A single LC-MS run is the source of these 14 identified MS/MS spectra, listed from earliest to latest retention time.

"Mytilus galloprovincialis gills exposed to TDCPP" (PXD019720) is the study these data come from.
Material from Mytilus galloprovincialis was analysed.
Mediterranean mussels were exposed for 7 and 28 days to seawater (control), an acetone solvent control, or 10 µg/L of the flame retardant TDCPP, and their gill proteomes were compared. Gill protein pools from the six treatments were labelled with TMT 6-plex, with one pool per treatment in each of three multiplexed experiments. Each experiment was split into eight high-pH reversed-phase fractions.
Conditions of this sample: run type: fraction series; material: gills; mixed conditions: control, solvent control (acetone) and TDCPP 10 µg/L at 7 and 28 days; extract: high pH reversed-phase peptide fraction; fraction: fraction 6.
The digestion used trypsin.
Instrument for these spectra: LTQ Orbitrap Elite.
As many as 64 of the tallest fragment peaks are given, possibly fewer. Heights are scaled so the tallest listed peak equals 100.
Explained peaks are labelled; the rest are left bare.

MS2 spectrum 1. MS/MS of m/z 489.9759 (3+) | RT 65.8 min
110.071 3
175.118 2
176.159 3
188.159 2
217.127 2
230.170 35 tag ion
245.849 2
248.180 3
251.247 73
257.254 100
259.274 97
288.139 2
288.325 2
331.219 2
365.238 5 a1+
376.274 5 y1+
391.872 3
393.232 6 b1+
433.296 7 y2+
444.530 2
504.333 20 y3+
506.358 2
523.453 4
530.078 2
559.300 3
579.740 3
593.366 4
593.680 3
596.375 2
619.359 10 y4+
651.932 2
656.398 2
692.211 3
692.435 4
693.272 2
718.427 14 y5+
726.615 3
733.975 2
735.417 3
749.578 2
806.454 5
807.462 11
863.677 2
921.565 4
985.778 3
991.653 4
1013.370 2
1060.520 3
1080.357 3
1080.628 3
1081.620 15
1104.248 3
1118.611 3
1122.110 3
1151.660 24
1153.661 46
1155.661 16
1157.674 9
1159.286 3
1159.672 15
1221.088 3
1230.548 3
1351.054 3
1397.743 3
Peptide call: [TMT6plex]-YK[TMT6plex]VDAGK[TMT6plex], probability 90%
Formula: C59[13C]12H117N12[15N]3O17
Calculated mass: 1466.9065 Da
Order not shown by the fragments: none

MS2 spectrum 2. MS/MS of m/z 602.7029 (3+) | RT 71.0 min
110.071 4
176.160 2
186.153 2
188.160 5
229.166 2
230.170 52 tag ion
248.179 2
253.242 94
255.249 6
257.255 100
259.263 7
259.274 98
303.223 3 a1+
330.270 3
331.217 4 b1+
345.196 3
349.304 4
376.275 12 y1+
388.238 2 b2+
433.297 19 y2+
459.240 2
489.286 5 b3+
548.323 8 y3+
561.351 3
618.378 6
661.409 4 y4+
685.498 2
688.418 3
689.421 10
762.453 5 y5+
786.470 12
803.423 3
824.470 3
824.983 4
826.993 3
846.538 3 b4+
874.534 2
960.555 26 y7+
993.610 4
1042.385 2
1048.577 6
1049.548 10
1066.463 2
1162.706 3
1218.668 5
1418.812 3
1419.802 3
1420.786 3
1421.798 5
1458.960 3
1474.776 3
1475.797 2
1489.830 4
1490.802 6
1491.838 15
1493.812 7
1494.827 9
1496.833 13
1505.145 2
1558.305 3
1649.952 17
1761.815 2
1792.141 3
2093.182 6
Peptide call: [TMT6plex]-TGTK[TMT6plex]PTTIDGK[TMT6plex], probability 90%
Formula: C71[13C]12H143N16[15N]3O24
Calculated mass: 1805.0867 Da
Protein's organism: Mytilus galloprovincialis
Order not shown by the fragments: P5-T6

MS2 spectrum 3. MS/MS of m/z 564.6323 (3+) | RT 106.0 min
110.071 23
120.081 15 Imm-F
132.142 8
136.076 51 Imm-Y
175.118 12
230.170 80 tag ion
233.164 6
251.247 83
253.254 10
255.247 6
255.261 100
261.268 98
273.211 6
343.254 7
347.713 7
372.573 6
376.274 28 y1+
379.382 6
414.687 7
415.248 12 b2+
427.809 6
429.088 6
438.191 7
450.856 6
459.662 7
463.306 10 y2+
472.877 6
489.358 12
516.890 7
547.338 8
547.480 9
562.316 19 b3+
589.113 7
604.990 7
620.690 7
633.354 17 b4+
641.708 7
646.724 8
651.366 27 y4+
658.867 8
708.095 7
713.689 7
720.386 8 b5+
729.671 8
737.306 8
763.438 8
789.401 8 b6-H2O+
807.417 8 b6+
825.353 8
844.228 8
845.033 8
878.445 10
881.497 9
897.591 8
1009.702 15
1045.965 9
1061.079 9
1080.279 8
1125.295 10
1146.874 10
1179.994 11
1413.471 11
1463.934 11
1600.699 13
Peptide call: [TMT6plex]-QGFASSAYGMSK[TMT6plex], probability 99%
Formula: C69[13C]8H120N16[15N]2O22S
Calculated mass: 1690.8754 Da
Order not shown by the fragments: Q1-G2, A7-Y8, G9-M10

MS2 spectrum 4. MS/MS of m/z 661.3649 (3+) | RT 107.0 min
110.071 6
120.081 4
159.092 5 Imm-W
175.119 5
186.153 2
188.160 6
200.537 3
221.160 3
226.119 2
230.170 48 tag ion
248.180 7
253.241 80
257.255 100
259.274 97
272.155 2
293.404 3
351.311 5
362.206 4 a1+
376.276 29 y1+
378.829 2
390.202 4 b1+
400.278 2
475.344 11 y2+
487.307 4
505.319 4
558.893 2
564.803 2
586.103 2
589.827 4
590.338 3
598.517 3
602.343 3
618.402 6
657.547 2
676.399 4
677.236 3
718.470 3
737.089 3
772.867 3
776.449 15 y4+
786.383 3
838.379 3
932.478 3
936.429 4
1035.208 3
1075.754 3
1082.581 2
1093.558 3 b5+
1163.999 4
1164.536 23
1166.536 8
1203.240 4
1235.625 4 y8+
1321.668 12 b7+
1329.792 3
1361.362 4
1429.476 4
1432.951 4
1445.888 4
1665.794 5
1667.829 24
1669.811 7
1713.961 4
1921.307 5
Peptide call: [TMT6plex]-C[Carbamidomethyl]K[TMT6plex]GC[Carbamidomethyl]EIDWVK[TMT6plex], probability 90%
Formula: C79[13C]12H147N18[15N]3O23S2
Calculated mass: 1981.0734 Da
Order not shown by the fragments: G3-E5

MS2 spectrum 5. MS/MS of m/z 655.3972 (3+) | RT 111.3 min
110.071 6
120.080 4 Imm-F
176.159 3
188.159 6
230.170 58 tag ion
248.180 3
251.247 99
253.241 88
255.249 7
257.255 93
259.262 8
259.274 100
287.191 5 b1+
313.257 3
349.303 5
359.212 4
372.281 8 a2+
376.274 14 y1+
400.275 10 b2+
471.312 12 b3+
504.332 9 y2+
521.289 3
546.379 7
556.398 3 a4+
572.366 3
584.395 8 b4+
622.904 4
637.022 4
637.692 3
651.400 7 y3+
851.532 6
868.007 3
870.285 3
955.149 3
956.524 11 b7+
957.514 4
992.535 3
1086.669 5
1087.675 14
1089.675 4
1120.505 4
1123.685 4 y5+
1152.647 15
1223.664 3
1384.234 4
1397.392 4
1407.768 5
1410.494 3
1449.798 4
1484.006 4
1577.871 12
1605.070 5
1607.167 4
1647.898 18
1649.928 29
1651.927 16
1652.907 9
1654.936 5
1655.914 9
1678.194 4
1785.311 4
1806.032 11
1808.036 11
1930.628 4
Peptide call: [TMT6plex]-GIALQEDK[TMT6plex]FQK[TMT6plex], probability 90%
Formula: C81[13C]12H153N18[15N]3O24
Calculated mass: 1963.1711 Da
Order not shown by the fragments: Q5-E6

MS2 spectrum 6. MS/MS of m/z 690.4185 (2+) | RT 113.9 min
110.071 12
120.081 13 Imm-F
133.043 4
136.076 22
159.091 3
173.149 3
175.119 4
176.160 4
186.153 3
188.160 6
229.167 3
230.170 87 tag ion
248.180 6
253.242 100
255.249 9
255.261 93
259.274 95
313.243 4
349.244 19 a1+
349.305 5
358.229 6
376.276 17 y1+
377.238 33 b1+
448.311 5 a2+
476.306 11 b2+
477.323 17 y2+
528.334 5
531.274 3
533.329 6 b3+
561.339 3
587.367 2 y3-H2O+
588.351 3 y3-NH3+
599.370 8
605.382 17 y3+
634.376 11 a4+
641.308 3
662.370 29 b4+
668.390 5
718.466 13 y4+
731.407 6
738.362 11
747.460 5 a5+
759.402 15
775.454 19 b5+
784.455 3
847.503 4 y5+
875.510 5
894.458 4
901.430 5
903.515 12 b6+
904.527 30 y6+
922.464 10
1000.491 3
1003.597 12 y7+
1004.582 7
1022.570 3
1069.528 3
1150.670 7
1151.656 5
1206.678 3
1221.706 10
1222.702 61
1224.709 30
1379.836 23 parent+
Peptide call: [TMT6plex]-FVGELQTK[TMT6plex], probability 99%
Formula: C58[13C]8H108N12[15N]2O17
Calculated mass: 1378.8226 Da
Protein's organism: Mytilus galloprovincialis
Order not shown by the fragments: none

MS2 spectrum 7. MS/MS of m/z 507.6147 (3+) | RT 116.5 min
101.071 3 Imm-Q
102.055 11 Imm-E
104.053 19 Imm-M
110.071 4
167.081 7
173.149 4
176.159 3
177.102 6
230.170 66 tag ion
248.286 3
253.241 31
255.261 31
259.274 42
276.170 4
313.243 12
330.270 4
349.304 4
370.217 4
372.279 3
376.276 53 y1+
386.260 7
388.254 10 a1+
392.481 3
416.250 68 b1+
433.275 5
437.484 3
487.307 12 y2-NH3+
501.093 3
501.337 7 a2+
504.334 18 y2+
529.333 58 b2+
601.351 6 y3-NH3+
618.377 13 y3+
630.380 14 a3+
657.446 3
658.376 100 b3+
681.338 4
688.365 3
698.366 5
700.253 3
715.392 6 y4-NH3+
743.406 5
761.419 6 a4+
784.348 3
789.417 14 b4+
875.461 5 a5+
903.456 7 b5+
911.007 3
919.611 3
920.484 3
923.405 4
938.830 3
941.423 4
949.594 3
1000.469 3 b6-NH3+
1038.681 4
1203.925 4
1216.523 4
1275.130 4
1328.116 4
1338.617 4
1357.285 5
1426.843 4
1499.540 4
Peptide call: [TMT6plex]-WIEMNNQK[TMT6plex], probability 99%
Formula: C62[13C]8H111N15[15N]2O18S
Calculated mass: 1519.8223 Da
Protein's organism: Mytilus galloprovincialis
Order not shown by the fragments: none

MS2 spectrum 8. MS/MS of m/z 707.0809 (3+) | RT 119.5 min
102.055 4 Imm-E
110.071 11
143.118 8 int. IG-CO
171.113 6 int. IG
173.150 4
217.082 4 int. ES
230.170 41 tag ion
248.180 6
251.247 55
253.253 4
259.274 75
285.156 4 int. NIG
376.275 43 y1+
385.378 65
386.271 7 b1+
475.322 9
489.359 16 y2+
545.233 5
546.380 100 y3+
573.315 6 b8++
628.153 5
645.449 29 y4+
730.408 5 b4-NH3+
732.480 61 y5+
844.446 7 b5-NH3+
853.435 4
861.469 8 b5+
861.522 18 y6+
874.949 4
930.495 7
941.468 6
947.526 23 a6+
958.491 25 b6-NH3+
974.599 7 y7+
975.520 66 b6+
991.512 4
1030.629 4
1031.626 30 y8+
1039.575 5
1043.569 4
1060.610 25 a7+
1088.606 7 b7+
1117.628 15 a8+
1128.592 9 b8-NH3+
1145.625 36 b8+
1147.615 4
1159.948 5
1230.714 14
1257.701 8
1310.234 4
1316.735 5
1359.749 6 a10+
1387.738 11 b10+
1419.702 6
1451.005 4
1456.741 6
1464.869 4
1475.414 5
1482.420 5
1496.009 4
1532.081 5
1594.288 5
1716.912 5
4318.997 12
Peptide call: [TMT6plex]-RPYTNNIGLESVGLK[TMT6plex], probability 99%
Formula: C89[13C]8H161N23[15N]2O27
Calculated mass: 2118.2203 Da
Protein's organism: Mytilus galloprovincialis
Order not shown by the fragments: P2-N5

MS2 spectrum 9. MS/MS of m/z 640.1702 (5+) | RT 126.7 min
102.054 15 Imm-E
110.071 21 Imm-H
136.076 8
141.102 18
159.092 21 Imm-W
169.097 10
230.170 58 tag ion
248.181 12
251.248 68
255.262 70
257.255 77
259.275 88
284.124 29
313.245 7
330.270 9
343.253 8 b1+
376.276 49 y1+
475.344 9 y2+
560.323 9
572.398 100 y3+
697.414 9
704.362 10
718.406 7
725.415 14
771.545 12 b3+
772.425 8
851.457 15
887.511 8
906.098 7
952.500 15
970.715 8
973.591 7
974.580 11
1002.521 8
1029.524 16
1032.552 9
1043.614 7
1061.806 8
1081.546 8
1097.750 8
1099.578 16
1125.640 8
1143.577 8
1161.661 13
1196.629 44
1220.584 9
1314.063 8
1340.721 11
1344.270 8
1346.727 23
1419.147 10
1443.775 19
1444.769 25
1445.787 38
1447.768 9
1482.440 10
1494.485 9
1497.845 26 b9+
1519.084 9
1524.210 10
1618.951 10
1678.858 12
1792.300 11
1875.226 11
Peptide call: [TMT6plex]-LK[TMT6plex]AHLMSEEVPADWDSK[TMT6plex]PVK[TMT6plex], probability 90%
Formula: C134[13C]16H242N30[15N]4O39S
Calculated mass: 3195.8137 Da
Order not shown by the fragments: K2-A3, H4-E9, V10-K17

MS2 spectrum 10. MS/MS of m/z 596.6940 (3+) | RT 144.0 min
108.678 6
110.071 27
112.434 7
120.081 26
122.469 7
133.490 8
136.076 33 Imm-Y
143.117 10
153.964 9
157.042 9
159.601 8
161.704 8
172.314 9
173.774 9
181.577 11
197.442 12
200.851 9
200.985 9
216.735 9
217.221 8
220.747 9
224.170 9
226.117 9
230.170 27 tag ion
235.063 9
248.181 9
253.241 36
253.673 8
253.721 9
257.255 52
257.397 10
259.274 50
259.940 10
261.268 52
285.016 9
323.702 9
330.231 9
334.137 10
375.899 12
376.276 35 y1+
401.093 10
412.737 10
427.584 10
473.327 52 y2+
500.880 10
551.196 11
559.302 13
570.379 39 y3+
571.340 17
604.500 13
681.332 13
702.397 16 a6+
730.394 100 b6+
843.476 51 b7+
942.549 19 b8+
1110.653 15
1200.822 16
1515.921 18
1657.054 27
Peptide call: [TMT6plex]-GLSGGEIVIYPPK[TMT6plex], probability 99%
Formula: C78[13C]8H140N16[15N]2O22
Calculated mass: 1787.0599 Da
Order not shown by the fragments: G1-E6, I9-Y10

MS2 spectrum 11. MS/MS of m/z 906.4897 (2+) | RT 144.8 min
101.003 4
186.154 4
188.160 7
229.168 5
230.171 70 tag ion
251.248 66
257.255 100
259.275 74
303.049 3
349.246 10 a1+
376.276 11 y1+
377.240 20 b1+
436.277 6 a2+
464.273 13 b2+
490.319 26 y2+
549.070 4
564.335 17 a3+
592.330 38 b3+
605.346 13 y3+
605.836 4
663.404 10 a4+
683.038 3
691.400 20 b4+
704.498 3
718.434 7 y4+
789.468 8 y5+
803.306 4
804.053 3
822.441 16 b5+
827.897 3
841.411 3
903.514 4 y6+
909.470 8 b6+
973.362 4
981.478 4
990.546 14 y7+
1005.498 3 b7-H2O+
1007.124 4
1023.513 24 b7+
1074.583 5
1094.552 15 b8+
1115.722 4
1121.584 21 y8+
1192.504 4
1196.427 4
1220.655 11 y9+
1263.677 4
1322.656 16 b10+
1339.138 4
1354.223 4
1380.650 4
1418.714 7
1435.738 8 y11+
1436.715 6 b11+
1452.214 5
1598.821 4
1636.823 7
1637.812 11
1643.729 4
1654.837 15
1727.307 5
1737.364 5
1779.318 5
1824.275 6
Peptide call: [TMT6plex]-FSQVMSNALDNK[TMT6plex], probability 99%
Formula: C73[13C]8H132N18[15N]2O24S
Calculated mass: 1810.9653 Da
Protein's organism: Mytilus galloprovincialis
Order not shown by the fragments: none

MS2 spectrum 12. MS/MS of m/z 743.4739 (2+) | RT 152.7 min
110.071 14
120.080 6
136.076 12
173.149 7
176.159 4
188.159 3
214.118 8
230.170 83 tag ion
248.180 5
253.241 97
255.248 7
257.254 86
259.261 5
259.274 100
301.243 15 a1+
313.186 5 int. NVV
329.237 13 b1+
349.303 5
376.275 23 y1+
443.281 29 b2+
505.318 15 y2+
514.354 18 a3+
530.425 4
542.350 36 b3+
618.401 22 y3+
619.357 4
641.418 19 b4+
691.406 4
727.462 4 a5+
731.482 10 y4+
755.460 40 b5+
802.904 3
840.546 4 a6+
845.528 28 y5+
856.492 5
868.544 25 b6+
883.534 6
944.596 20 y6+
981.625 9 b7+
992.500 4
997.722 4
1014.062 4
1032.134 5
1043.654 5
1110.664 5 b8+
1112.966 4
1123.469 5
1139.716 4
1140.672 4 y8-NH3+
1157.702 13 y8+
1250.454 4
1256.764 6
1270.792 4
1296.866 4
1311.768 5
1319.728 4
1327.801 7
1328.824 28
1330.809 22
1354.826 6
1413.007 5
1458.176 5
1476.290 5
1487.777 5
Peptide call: [TMT6plex]-VNVVNLIEK[TMT6plex], probability 99%
Formula: C62[13C]8H122N14[15N]2O18
Calculated mass: 1484.9332 Da
Protein's organism: Mytilus galloprovincialis
Order not shown by the fragments: none

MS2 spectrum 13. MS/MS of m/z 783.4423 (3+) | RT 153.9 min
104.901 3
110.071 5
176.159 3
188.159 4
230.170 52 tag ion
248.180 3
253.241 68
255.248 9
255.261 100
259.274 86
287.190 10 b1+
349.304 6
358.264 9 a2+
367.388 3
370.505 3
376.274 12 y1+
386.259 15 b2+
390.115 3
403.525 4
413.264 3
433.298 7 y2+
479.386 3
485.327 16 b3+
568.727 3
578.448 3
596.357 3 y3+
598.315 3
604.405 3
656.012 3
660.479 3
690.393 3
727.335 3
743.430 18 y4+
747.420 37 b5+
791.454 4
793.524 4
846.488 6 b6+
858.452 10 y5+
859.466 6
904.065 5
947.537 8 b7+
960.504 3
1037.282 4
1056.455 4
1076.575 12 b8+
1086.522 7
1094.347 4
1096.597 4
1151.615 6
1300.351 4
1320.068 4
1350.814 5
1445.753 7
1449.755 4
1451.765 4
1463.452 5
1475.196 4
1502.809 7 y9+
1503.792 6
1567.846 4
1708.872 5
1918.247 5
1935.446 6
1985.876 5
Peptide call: [TMT6plex]-GVVFDVTEGK[TMT6plex]DFYGK[TMT6plex], probability 99%
Formula: C101[13C]12H173N20[15N]3O30
Calculated mass: 2347.3032 Da
Protein's organism: Mytilus galloprovincialis
Order not shown by the fragments: F4-D5, G9-K10

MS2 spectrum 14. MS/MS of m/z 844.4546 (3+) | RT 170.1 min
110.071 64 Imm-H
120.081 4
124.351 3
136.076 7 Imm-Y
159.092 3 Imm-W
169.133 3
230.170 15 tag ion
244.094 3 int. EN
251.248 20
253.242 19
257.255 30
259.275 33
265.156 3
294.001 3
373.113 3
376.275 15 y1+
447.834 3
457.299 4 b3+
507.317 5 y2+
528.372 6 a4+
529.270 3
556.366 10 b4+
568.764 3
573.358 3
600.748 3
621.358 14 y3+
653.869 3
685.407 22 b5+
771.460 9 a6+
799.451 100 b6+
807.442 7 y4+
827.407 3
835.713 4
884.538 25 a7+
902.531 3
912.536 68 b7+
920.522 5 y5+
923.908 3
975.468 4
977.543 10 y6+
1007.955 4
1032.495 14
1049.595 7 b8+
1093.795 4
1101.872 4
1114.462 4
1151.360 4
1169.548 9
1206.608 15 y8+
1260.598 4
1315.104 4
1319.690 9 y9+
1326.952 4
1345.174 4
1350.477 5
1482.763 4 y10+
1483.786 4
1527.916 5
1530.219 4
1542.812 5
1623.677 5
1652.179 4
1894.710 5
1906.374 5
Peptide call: [TMT6plex]-GIGVENIHYLNDGLWNMK[TMT6plex], probability 99%
Formula: C109[13C]8H181N27[15N]2O31S
Calculated mass: 2530.3408 Da
Order not shown by the fragments: G1-G3, N11-D12